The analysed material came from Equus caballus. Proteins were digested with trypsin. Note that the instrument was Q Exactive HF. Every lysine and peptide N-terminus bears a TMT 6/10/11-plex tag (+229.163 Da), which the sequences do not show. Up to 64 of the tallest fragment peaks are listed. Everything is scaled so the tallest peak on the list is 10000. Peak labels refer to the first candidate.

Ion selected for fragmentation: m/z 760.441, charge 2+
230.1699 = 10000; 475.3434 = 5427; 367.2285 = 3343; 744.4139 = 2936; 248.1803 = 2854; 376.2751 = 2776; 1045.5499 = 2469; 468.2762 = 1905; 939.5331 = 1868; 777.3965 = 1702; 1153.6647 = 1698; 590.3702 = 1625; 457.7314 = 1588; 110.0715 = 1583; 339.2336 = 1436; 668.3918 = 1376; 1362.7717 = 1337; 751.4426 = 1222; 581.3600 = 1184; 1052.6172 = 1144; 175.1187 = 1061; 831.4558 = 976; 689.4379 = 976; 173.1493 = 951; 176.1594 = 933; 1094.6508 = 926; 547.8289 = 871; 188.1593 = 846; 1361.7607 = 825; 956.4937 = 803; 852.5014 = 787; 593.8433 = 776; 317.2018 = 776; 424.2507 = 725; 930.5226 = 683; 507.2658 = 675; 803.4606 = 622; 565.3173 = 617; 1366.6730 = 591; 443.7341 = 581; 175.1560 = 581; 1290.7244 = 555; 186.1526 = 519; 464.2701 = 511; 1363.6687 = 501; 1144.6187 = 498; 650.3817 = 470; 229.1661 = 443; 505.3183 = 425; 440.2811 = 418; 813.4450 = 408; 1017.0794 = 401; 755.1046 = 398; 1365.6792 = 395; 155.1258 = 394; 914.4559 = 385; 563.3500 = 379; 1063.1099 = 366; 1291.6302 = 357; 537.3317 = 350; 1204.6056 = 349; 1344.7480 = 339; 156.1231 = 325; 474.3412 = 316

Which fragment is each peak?
230.1699 → tag ion
475.3434 → y2
367.2285 → b1
376.2751 → y1
1045.5499 → b7
468.2762 → b2
939.5331 → y6
1153.6647 → y8
590.3702 → y3
110.0715 → imm. H
339.2336 → a1
668.3918 → b4
751.4426 → prec-18(2+)
581.3600 → b3
1052.6172 → y7
831.4558 → b5
689.4379 → y4
852.5014 → y5
930.5226 → b6
803.4606 → a5
1144.6187 → b8
650.3817 → b4-18
440.2811 → a2
813.4450 → b5-18
563.3500 → b3-18

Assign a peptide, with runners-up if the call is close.
HTLSYVDVK
Chance of being right: 0.99
Close rivals: none

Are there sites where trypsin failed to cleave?
Zero.

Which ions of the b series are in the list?
b1, b2, b3, b4, b5, b6, b7 and b8.

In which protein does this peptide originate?
Succinate dehydrogenase [ubiquinone] flavoprotein subunit, mitochondrial (SDHA, A0A3Q2LMT8), residues 642 to 650 (shared; other genes: 1).